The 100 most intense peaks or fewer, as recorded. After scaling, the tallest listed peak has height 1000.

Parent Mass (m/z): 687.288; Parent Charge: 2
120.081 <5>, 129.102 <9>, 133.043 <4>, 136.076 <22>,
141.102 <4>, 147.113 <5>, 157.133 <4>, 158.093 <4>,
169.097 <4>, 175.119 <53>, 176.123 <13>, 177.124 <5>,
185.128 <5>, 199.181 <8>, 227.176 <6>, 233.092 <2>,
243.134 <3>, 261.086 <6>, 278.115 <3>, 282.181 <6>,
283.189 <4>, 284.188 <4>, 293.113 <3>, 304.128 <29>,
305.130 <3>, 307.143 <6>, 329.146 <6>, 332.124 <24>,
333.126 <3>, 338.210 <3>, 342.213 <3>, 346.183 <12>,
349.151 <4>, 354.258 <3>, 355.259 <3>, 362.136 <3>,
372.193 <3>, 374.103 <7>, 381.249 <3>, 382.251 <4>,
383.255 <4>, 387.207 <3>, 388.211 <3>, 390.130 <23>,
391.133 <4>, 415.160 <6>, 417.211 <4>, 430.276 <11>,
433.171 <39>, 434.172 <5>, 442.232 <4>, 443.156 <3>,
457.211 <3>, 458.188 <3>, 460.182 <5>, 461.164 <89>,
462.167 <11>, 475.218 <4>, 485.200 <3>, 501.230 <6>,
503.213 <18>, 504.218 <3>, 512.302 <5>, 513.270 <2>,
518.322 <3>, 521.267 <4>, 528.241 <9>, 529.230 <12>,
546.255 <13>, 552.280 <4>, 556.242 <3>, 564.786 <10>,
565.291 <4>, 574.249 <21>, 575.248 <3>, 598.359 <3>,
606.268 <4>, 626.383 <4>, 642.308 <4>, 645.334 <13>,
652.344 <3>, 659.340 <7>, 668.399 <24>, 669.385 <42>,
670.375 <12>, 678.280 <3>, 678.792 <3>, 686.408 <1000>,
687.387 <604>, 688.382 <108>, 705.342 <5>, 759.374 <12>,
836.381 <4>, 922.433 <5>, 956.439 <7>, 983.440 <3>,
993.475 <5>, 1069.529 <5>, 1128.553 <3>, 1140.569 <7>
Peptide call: QDM(ox)FMVDENTK (0.90)
Modifications: oxidation on M3; Bond coverage: 5 of 10; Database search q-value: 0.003; From protein: Thyroxine-binding globulin (LOC127375470, A0A8P4KNY5); Residues: 227-237; Stretches of unproven order: Q1-M3, D7-T10
Identified fragments: 129.102 -> y1-18, 374.103 -> b3-17, 705.342 -> y6, 147.113 -> y1, 120.081 -> immonium F, 836.381 -> y7, 606.268 -> y5, 983.440 -> y8, 678.280 -> precursor-18^2
Another precursor seems to contribute: ASQSSLHSTGIAYNAIDGNR [z=3] - 175.119 -> y1, 346.183 -> y3, 645.334 -> y6, 759.374 -> y7, 922.433 -> y8, 956.439 -> b10, 993.475 -> y9, 1069.529 -> b11, 1140.569 -> b12

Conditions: organism=Dicentrarchus labrax. Recorded for this sample: material: blood serum. Proteolysis was carried out with trypsin. Acquisition instrument: Orbitrap Exploris 480.